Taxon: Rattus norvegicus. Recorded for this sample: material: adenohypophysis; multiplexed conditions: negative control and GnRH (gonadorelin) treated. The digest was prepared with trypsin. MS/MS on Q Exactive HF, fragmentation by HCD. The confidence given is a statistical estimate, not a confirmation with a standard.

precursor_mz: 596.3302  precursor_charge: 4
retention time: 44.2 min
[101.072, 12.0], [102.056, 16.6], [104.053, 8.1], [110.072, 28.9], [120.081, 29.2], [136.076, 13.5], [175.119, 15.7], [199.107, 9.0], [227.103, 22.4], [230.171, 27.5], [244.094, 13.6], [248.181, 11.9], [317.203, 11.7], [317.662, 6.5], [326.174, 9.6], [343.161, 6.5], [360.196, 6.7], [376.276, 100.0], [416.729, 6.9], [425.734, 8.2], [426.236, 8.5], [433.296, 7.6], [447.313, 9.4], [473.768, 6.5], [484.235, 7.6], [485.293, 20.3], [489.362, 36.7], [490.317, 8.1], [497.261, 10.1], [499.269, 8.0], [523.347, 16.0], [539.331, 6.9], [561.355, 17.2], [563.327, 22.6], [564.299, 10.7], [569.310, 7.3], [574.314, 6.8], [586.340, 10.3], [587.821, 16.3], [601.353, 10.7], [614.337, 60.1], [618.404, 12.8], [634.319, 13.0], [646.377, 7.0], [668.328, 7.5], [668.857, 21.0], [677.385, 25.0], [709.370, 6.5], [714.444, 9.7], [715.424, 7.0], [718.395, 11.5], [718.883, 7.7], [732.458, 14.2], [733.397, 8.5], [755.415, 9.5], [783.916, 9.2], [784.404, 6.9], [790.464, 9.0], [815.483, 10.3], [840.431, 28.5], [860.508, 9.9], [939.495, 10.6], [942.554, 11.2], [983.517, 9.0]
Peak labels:
101.072 → immonium Q
102.056 → immonium E
230.171 → intact tag
317.203 → b(1)
326.174 → PEV internal
343.161 → VNE internal
376.276 → y(1)
485.293 → b(3)
489.362 → y(2)
586.340 → a(4)
614.337 → b(4)
618.404 → y(3)
668.328 → PEVVNE internal
714.444 → y(4)-H2O
715.424 → y(4)-NH3
840.431 → b(6)
860.508 → y(5)
939.495 → b(7)
Best candidate: [TMT6plex]-SPAEPEVVNEIQQNELK[TMT6plex]
Conf.: very strong
Formula: C98[13C]8H174N24[15N]2O35 | Monoisotopic mass: 2381.2844 Da | Precursor mass error: +3.1 ppm | Share of listed intensity explained: 42% | Neutral mass: 2381.292 Da
Further peaks fit a co-eluting peptide: [TMT6plex]-AVNSILDLVHHANR, charge 3, m/z 596.67; its peaks: y(1) 175.119, y(4) 497.261, b(4) 601.353, y(5) 634.319, b(7) 942.554